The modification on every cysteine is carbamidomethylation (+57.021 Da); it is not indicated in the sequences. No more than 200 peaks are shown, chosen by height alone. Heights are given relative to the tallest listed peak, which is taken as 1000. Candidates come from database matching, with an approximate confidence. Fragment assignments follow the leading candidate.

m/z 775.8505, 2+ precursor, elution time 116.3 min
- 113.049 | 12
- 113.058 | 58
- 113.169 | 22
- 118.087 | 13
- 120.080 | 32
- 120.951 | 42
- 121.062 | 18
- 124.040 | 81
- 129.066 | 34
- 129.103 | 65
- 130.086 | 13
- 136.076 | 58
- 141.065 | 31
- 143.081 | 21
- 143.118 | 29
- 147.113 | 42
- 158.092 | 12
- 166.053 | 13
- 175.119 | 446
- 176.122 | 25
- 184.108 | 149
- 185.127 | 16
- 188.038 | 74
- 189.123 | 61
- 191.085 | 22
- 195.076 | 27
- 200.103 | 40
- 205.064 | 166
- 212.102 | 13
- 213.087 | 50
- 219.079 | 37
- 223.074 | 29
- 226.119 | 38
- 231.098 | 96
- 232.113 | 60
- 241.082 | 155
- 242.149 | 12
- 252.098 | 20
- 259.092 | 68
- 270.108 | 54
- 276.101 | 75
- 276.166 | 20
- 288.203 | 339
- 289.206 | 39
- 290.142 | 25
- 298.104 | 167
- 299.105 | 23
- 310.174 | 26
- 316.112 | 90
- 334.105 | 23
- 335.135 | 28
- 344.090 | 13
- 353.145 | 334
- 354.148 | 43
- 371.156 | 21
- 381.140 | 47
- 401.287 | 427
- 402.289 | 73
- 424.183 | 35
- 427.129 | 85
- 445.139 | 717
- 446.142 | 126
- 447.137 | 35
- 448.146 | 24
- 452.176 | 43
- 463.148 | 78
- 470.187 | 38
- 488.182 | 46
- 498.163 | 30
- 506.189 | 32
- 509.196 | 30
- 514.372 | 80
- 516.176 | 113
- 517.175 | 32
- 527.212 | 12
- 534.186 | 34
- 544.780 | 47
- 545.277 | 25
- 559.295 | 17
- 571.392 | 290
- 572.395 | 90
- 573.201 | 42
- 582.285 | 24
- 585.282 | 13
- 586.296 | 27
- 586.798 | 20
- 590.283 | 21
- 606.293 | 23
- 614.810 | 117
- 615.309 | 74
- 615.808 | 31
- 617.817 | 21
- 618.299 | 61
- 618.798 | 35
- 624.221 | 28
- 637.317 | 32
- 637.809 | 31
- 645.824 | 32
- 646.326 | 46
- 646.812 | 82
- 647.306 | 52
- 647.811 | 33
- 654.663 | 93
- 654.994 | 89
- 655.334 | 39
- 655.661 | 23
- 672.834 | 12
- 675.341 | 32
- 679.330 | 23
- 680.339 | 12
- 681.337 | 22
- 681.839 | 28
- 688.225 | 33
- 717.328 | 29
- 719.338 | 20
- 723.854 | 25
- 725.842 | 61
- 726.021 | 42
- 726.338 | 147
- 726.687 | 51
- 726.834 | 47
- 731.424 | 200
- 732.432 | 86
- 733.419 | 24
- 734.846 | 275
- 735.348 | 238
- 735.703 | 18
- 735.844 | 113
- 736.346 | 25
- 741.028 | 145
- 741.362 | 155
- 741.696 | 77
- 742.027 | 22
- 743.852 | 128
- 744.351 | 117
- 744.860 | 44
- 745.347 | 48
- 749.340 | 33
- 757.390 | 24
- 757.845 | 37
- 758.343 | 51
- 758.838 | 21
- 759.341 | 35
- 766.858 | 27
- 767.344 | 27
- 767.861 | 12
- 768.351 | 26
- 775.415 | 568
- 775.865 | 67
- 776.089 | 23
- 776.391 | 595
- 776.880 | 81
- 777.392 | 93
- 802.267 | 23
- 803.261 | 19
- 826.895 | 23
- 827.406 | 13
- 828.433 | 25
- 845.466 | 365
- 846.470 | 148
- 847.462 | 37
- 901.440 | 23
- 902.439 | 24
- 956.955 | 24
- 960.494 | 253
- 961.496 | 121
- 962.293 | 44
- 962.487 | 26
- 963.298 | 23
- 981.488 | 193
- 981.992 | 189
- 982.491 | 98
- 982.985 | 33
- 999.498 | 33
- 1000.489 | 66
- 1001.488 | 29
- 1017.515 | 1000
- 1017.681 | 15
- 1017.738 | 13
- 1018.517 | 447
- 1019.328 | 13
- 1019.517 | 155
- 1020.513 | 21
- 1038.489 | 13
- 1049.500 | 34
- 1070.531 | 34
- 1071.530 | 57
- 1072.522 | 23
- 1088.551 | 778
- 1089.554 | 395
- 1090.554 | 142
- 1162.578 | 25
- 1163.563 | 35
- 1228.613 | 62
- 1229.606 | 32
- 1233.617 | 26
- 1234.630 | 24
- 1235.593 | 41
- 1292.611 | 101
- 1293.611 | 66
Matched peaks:
internal-AG: 129.066
y1-17: 158.092
y1: 175.119
y1 M+1: 176.122
internal-M(+15.99)A-28: 191.085
internal-GM(+15.99): 205.064
internal-M(+15.99)A: 219.079
a2: 231.098
b2-18: 241.082
b2: 259.092
internal-GM(+15.99)A: 276.101
y2: 288.203
y2 M+1: 289.206
b3-18: 298.104
b3-18 M+1: 299.105
b3: 316.112
internal-EGM(+15.99): 334.105
y3: 401.287
y3 M+1: 402.289
b4-18: 445.139
b4-18 M+1: 446.142
b4: 463.148
b5-64: 470.187
a5: 506.189
y4: 514.372
b5-18: 516.176
b5-18 M+1: 517.175
b6-64: 527.212
b5: 534.186
y10(2+): 544.780
y10(2+) M+1: 545.277
y5: 571.392
y5 M+1: 572.395
b6-18: 573.201
y11-64(2+): 586.296
y11-64(2+) M+1: 586.798
y12-64(2+): 614.810
y12-64(2+) M+1: 615.309
y12-64(2+) M+2: 615.808
y11(2+): 618.299
y11(2+) M+1: 618.798
y12-18(2+): 637.809
y12(2+): 646.812
b7-18: 688.225
y6: 731.424
y6 M+1: 732.432
precursor-64(2+): 743.852
precursor-64(2+) M+1: 744.351
precursor-17(2+): 767.344
b8-18: 802.267
y7-17: 828.433
y7: 845.466
y7 M+1: 846.470
y8: 960.494
y8 M+1: 961.496
b9-18: 962.293
b9-18 M+1: 963.298
y9-18: 999.498
y9-17: 1000.489
y9-17 M+1: 1001.488
y9: 1017.515
y9 M+1: 1018.517
b10-18: 1019.328
y9 M+2: 1019.517
y9 M+3: 1020.513
y10-17: 1071.530
y10: 1088.551
y10 M+1: 1089.554
y10 M+2: 1090.554
y12-64: 1228.613
y12-64 M+1: 1229.606
y11: 1235.593
y12: 1292.611
y12 M+1: 1293.611
Shortlist:
* EEGM(+15.99)AGDNCGLLLR (confident)
Modified residues: oxidation on M4
Elemental formula: C61H103N19O24S2
Calculated mass: 1549.6865 Da
Precursor error: -0.0 ppm
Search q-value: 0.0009
Measured neutral mass: 1549.686 Da
Cleavage: one end was not made by the enzyme

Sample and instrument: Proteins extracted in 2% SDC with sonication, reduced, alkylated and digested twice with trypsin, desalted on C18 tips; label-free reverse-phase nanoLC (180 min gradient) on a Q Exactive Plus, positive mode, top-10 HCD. Conditions of this sample: organism: Synechococcus; treatment: cyanophage infection. The digestion used trypsin. Fragmented by HCD.